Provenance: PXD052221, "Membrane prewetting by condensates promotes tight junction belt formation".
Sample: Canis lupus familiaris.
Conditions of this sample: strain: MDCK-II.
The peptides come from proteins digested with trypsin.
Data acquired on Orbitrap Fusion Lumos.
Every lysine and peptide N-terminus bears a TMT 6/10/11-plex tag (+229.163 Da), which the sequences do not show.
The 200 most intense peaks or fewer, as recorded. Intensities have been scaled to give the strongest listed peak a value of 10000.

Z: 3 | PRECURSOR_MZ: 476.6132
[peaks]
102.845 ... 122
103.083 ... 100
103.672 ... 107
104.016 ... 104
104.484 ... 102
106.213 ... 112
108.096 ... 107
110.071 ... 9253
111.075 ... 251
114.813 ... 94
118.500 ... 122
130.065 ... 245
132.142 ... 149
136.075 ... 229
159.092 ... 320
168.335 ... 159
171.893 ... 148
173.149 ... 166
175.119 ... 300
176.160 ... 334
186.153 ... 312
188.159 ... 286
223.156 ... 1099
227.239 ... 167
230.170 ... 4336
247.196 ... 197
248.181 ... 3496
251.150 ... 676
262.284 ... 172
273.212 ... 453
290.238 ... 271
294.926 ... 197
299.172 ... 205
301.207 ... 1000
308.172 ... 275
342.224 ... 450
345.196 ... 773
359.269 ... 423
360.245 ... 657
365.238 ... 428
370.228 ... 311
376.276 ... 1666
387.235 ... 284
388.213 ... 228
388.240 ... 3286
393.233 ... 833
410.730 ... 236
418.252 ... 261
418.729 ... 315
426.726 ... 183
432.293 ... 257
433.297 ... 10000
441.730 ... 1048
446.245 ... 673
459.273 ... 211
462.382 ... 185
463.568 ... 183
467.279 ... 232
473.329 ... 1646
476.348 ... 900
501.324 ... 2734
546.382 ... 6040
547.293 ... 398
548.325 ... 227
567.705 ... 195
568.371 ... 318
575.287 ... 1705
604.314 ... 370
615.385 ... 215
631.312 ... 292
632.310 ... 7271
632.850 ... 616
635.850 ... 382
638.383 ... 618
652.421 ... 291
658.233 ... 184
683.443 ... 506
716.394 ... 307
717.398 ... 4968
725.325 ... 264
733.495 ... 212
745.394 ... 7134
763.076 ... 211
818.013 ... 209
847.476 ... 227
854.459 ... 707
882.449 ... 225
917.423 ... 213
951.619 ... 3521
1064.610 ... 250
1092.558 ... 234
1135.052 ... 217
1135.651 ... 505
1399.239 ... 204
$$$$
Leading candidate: DTEGLHIGK (prob. 0.99)
PTMs: only the fixed ones | Share of listed intensity explained: 64% | Backbone bonds with an ion: 8 of 8 | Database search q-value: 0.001 | Protein's organism: Canis lupus | Precursor neutral mass: 1426.818 Da | Stretches of unproven order: none
Matched peaks:
m/z 110.071: Imm-H
m/z 111.075: Imm-H M+1
m/z 223.156: int LH-CO
m/z 230.170: intact tag
m/z 251.150: int LH
m/z 308.172: int GLH
m/z 342.224: y4^2
m/z 345.196: b1
m/z 376.276: y1
m/z 418.252: a2
m/z 433.297: y2
m/z 441.730: b6^2
m/z 446.245: b2
m/z 546.382: y3
m/z 547.293: a3
m/z 575.287: b3
m/z 604.314: a4
m/z 632.310: b4
m/z 683.443: y4
m/z 717.398: a5
m/z 745.394: b5
m/z 854.459: a6
m/z 882.449: b6